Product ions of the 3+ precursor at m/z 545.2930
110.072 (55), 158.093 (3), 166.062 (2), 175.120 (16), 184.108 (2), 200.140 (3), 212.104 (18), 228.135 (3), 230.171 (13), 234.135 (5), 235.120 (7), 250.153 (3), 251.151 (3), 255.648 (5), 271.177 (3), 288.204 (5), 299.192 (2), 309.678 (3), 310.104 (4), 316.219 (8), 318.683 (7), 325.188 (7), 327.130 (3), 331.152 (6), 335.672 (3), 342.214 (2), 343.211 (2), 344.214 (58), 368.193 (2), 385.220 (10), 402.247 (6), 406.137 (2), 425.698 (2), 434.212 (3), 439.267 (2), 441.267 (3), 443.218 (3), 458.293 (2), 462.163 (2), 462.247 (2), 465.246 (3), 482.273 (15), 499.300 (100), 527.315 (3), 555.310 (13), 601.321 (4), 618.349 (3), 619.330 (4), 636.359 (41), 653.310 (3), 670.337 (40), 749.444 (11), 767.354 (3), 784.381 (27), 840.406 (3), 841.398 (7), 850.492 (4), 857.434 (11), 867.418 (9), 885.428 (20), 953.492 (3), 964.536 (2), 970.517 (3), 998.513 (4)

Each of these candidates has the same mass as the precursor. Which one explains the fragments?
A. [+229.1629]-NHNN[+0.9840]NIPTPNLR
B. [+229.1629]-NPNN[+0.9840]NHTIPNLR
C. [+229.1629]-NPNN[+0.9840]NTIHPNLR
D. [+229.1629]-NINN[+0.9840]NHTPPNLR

Selected: C, [+229.1629]-NPNN[+0.9840]NTIHPNLR. Match counts for b and y ions: 6 for A, 12 for B, 17 for C and 6 for D.

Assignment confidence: confident
Ions assigned: 110.072 (imm. H); 158.093 (y1-NH3); 175.120 (y1); 184.108 (internal PN-CO); 200.140 (internal NL-CO); 212.104 (internal PN); 228.135 (internal NL); 230.171 (cleaved tag); 235.120 (internal HP); 250.153 (y4(2+)); 251.151 (internal IH); 271.177 (y2-NH3); 288.204 (y2); 316.219 (a1); 318.683 (y5(2+)); 325.188 (internal PNL); 327.130 (internal PNN[+0.9840]); 344.214 (b1); 385.220 (y3-NH3); 402.247 (y3); 441.267 (b2); 462.247 (internal IHPN); 482.273 (y4-NH3); 499.300 (y4); 527.315 (a3); 555.310 (b3); 619.330 (y5-NH3); 636.359 (y5); 653.310 (b4-NH3); 670.337 (b4); 749.444 (y6); 767.354 (b5-NH3); 784.381 (b5); 850.492 (y7); 857.434 (a6); 867.418 (b6-H2O); 885.428 (b6); 964.536 (y8); 970.517 (a7); 998.513 (b7)